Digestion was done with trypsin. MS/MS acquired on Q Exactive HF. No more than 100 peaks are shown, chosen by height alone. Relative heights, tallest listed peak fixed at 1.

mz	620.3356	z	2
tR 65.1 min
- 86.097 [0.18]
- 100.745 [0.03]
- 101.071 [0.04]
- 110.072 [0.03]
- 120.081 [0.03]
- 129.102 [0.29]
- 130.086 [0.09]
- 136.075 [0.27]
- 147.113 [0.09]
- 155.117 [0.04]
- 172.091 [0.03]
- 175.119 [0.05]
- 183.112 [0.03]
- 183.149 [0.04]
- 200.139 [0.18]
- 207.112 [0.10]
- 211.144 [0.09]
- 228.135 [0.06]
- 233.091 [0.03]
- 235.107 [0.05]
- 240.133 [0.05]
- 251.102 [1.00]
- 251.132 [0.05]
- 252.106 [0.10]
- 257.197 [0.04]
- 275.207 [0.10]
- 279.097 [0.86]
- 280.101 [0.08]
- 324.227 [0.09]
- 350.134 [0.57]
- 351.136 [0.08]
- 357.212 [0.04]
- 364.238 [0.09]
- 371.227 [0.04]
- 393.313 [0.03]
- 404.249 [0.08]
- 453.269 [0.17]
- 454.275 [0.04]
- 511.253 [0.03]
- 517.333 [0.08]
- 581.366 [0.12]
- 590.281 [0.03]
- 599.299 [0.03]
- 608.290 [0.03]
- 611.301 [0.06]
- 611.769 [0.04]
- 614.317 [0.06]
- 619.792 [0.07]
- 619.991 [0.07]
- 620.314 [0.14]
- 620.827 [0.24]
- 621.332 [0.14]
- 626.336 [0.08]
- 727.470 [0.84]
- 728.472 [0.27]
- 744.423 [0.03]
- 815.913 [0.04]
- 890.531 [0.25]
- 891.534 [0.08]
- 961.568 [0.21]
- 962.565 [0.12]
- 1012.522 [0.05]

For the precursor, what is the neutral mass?
Applying (m/z − 1.00728) × 2 yields 1238.657 Da.

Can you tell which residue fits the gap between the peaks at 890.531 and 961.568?
gap=71.037; residue=alanine (A); residue mass=71.037

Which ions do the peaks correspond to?
86.097: imm(L/I) | 129.102: y1-18 | 130.086: y1-17 | 136.075: imm(Y) | 147.113: y1 | 183.149: PI-28 internal | 207.112: YA-28 internal | 211.144: PI internal | 235.107: YA internal | 251.102: a2 | 252.106: a2+i | 257.197: y2-18 | 275.207: y2 | 279.097: b2 | 280.101: b2+i | 324.227: PIL internal | 350.134: b3 | 351.136: b3+i | 364.238: y6^2 | 371.227: LEK internal | 404.249: y3 | 453.269: PILE internal | 454.275: PILE internal+i | 517.333: y4 | 581.366: PILEK internal | 727.470: y6 | 728.472: y6+i | 890.531: y7 | 891.534: y7+i | 961.568: y8 | 962.565: y8+i

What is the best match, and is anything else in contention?
DYAYPILEKK
Estimated confidence: 99%

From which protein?
Cytokinin riboside 5'-monophosphate phosphoribohydrolase (BATR1942_15220, A0ABM5M1N2), residues 178 to 187.

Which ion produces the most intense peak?
m/z 251.102 represents a2, namely the first 2 residues (DY), charge 1+, minus CO.

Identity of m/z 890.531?
What appears at m/z 890.531 is y7, namely the last 7 residues (YPILEKK), charge 1+.